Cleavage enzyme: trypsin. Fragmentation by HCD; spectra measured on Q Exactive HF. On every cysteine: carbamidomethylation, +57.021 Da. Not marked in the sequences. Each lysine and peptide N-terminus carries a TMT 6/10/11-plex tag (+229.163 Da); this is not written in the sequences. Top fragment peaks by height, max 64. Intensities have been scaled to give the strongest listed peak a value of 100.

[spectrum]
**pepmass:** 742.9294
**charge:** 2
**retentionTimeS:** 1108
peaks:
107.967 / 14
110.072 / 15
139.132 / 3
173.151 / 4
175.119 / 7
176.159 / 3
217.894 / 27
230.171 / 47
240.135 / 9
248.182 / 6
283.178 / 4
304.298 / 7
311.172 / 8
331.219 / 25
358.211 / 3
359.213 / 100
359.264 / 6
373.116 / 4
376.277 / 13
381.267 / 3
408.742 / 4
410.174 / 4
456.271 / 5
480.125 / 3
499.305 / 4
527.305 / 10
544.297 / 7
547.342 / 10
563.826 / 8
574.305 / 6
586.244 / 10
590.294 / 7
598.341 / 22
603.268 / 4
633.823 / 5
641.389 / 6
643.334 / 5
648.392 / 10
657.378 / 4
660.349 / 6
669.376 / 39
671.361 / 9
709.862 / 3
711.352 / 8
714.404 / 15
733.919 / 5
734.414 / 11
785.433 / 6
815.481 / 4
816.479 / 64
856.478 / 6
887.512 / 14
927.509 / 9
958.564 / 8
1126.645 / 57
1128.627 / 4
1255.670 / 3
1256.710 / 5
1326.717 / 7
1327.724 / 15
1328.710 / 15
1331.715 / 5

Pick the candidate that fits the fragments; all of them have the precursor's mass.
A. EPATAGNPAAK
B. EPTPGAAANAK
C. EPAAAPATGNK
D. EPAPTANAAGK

C
Count of matched b and y ions: 7 for A, 5 for B, 14 for C and 7 for D.

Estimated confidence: 0.99
Fragment ions: cleaved tag = 230.171; int(PAA) = 240.135; int(PAAA) = 311.172; a1 = 331.219; b1 = 359.213; y1 = 376.277; y6(2+) = 408.742; b2 = 456.271; a3 = 499.305; b3 = 527.305; y3 = 547.342; y10(2+) = 563.826; b4 = 598.341; y4 = 648.392; b5 = 669.376; parent-18(2+) = 733.919; parent-17(2+) = 734.414; y6 = 816.479; y7 = 887.512; y8 = 958.564; y10 = 1126.645